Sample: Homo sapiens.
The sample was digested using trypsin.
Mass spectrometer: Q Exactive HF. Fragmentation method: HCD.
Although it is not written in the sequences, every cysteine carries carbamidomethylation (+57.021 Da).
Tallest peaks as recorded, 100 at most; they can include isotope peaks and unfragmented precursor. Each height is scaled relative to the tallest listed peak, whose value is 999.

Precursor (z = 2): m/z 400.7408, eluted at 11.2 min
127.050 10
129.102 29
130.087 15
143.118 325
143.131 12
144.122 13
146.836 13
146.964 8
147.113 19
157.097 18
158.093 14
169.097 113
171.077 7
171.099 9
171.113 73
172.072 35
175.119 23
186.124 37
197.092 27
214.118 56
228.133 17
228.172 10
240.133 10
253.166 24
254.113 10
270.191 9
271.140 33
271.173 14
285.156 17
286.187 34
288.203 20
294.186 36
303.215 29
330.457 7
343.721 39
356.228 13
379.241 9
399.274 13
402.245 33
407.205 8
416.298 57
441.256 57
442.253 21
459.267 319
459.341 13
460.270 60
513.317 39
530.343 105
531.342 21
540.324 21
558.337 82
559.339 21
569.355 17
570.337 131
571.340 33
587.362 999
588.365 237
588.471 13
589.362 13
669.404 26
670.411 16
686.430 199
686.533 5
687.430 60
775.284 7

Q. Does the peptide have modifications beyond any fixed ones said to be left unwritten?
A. Modifications to report: none.

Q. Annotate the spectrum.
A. 175.119 [y1]; 288.203 [y2]; 459.267 [y4]; 587.362 [y5]; 294.186 [y5^2+]; 686.430 [y6]; 343.721 [y6^2+]; 214.118 [b2]; 158.093 [y1-NH3]; 270.191 [y2-H2O]; 441.256 [y4-H2O]; 570.337 [y5-NH3]; 669.404 [y6-NH3]; 197.092 [b2-NH3]; 186.124 [a2]; 143.118 [internal-GI-CO]; 171.113 [internal-GI]; 172.072 [internal-NG]; 228.172 [internal-VK]; 285.156 [internal-NGI]; 144.122 [internal-GI-CO 13C]; 460.270 [y4 13C]; 571.340 [y5-NH3 13C]; 588.365 [y5 13C]; 670.411 [y6-NH3 13C]; 687.430 [y6 13C]

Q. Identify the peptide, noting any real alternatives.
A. NVKNGIR
Estimated probability: 98%

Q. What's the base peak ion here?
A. Ion y5 is the peak at m/z 587.362: the last 5 residues (KNGIR), charge 1+.